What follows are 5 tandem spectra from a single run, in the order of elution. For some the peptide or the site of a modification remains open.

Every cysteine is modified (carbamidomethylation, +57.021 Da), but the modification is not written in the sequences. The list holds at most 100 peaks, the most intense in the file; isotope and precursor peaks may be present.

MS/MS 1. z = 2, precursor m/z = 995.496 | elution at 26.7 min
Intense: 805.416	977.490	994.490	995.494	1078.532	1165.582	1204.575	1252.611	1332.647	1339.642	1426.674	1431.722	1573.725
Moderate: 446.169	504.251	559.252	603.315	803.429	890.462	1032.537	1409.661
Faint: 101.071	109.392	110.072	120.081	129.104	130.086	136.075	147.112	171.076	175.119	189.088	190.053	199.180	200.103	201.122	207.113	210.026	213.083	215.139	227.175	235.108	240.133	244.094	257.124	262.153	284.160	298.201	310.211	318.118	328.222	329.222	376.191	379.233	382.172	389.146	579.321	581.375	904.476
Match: LLTSFSSSSTSSSLVQNSR isolated at M+2 (confidence 99%)
Modified residues: none
Protein: Ribosome biogenesis protein NSA1 (PPAR00522_LOCUS5335, A0A7S0UTP7)
Precursor neutral mass: 1988.977 Da (M+2 peak)
Peak annotations:
y14 1426.674
y12 1252.611
y13 1339.642
y11 1165.582
y15 1573.725
b8-H2O 805.416
y10 1078.532
y9 977.490
y8 890.462
y14-NH3 1409.661
y7 803.429
y4 504.251
y5 603.315
b2 227.175
y3 376.191
a2 199.180
b3-H2O 310.211
b3 328.222
y1 175.119
y2 262.153
internal-SF 235.108
imm(F) 120.081
internal-LT 215.139
internal-TS 189.088
internal-TS-H2O 171.076
internal-SF-CO 207.113
imm(Q) 101.071
internal-SL 201.122

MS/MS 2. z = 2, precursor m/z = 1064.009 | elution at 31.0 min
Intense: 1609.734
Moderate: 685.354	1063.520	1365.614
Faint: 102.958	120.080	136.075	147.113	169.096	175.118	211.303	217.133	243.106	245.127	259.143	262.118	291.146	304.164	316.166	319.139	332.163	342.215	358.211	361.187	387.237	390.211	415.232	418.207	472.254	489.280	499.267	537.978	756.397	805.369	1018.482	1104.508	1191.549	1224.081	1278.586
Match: GGFVGVPFSSSSSSSAPSPSAAR isolated at M+1 (confidence 90%)
Modified residues: none
Protein: Uncharacterized protein (PPAR00522_LOCUS10705, A0A7S0YJX5)
Precursor neutral mass: 2126.003 Da (M+1 peak)
Peak annotations:
y17 1609.734
y15 1365.614
y7 685.354
y12 1104.508
y13 1191.549
y14 1278.586
b5 418.207
a5 390.211
y17^2 805.369
y8 756.397
b3 262.118
b6-H2O 499.267
b4 361.187
internal-PF-CO 217.133
y1 175.118
imm(F) 120.080
internal-PF 245.127
internal-GFV 304.164
internal-AP 169.096

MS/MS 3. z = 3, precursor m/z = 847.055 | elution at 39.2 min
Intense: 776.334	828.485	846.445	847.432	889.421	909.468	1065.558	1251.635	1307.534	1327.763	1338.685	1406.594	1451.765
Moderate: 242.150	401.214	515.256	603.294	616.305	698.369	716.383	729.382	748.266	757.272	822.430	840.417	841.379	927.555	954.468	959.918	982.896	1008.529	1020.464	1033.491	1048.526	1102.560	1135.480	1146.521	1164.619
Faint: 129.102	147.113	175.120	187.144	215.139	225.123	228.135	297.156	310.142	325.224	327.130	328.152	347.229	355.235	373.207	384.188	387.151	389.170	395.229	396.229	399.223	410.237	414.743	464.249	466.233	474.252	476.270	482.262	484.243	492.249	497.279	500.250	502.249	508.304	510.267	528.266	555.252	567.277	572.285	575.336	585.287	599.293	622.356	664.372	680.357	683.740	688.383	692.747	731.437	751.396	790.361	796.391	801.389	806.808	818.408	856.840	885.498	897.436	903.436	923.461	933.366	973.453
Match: ENTEGEYSGLEHEVVPGVVESLK, carrying a calcium ion in place of two protons (+37.947 Da) at an undetermined site (confidence 40%)
Precursor neutral mass: 2538.143 Da
Peak annotations:
y8 828.485
y19^2 1033.491
b13-H2O^2 748.266
b13^2 757.272
y9 927.555
b18^2 982.896
precursor-NH3^3 841.379
y7 731.437
b12^2 692.747
b17^2 933.366
b14^2 806.808
b12-H2O^2 683.740
y4 476.270
y3 347.229
y5 575.336
b3-H2O 327.130
y8^2 414.743
y1 147.113
y1-H2O 129.102

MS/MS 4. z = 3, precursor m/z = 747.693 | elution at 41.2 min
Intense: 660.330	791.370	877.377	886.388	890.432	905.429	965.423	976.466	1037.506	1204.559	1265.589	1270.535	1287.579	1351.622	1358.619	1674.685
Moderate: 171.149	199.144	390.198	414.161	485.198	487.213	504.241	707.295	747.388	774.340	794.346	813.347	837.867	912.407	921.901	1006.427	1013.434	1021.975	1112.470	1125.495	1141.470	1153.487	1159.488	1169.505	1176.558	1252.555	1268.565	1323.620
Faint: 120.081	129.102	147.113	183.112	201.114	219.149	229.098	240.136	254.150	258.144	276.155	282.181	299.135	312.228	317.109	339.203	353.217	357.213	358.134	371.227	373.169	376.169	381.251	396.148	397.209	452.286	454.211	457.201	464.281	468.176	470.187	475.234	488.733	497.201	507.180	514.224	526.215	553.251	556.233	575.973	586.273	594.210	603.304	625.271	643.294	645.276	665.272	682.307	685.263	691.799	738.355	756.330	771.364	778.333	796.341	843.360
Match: VVISAPSNDAPMFVMGVNNEK + a sodium ion in place of a proton (+21.982 Da) (site open) (confidence 90%)
Precursor neutral mass: 2240.057 Da
Peak annotations:
y16^2 886.388
y7 791.370
y6 660.330
b10 976.466
b12 1204.559
b9 905.429
y8 890.432
y9 1037.506
y11 1265.589
y16-H2O^2 877.377
y18^2 965.423
b13 1351.622
y17^2 921.901
y4 504.241
y19^2 1021.975
b2 199.144
a2 171.149
y15^2 837.867
y7-NH3 774.340
y14^2 794.346
y4-NH3 487.213
y3 390.198
y5 603.304
imm(F) 120.081
b4-H2O 381.251
internal-PMF 376.169
y3-NH3 373.169
internal-PM 229.098
y2-H2O 258.144
internal-VNNE 457.201
internal-PMFV 475.234
internal-PSND[Cation:Na]A 507.180
internal-PSN 299.135
b3 312.228
y2 276.155
b5-H2O 452.286
internal-VISA 371.227
y1 147.113
y1-H2O 129.102
internal-NNE 358.134

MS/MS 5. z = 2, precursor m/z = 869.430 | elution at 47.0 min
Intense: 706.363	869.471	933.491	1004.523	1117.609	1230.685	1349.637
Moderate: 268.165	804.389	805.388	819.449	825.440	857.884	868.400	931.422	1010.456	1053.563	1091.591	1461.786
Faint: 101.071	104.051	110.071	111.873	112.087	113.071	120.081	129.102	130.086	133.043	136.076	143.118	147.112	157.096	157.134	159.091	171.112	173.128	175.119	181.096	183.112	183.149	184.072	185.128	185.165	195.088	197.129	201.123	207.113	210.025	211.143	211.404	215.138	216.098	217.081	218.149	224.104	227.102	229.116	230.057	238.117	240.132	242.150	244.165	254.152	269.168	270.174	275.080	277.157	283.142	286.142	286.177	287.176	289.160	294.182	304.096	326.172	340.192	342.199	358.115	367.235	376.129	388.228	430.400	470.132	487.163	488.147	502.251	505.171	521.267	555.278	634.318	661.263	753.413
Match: CNTELLANLGNFVNR isolated at M+3 (confidence 90%)
Modified residues: only the fixed ones
Protein: methionine--tRNA ligase (PPAR00522_LOCUS8870, A0A7S0UYL9)
Precursor neutral mass: 1736.845 Da (M+3 peak)
Peak annotations:
y9 1004.523
y10 1117.609
y8 933.491
y11 1230.685
y6 706.363
y7 819.449
b3 376.129
b2 275.080
b4-NH3 488.147
y1 175.119
b4-H2O 487.163
b3-H2O 358.115
imm(F) 120.081
b4 505.171
internal-LA 185.128
y3 388.228
y2 289.160
internal-LA-CO 157.134
internal-LG 171.112
internal-NT 216.098
a1 133.043
internal-LG-CO 143.118
imm(R-NH3) 112.087

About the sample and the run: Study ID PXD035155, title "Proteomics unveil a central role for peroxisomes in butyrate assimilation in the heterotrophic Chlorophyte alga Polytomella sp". The material is from Polytomella sp. SAG 198.80. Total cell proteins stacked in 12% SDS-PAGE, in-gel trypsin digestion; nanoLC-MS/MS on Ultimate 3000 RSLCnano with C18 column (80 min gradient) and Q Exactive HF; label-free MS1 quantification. Sample details: strain: SAG 198.80; material: cells; medium: HBP medium with butyrate (1 gC/L); time: exponential growth phase. Proteins were proteolysed with trypsin. Spectra from Q Exactive HF.